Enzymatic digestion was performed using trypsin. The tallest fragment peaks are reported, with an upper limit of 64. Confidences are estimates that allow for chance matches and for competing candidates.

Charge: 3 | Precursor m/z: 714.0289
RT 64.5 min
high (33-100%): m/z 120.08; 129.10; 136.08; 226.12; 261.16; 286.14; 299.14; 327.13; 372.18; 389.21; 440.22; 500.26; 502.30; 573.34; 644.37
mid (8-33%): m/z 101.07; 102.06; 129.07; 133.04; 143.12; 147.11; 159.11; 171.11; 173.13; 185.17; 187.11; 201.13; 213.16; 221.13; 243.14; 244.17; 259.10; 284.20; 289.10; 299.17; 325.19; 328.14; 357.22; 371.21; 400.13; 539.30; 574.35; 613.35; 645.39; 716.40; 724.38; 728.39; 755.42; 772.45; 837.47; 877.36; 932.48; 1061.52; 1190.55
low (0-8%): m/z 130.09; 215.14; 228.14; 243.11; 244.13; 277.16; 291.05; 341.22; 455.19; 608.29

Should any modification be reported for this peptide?
Affirmative: carbamidomethylation on C11.

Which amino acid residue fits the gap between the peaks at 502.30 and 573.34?
A difference of 71.04 is observed; it matches alanine (A), residue mass 71.04.

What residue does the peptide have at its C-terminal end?
K = lysine.

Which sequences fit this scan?
1. YYLVQGLLEEC[Carbamidomethyl]QAALQNK, probability 99%

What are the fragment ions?
147.11 -> y1, 261.16 -> y2, 389.21 -> y3, 502.30 -> y4, 573.34 -> y5, 644.37 -> y6, 1061.52 -> y9, 1190.55 -> y10, 327.13 -> b2, 440.22 -> b3, 539.30 -> b4, 724.38 -> b6, 837.47 -> b7, 129.10 -> y1-H2O, 130.09 -> y1-NH3, 244.13 -> y2-NH3, 372.18 -> y3-NH3, 243.14 -> y4-NH3^2, 755.42 -> y7-NH3, 299.14 -> a2, 143.12 -> GL-CO internal, 171.11 -> GL internal, 185.17 -> LV-CO internal, 213.16 -> LV internal, 228.14 -> VQ internal, 259.10 -> EE internal, 284.20 -> GLL internal, 289.10 -> C[Carbamidomethyl]Q internal, 299.17 -> QGL internal, 341.22 -> LVQ internal, 101.07 -> immonium Q, 102.06 -> immonium E, 133.04 -> immonium C(cam), 136.08 -> immonium Y

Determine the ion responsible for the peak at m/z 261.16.
The peak at m/z 261.16 is the ion y2, which here means the last 2 residues (NK), charge 1+.

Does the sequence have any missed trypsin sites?
Count: 0.

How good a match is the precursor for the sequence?
With a calculated m/z of 714.0296, the error comes to -1.0 ppm.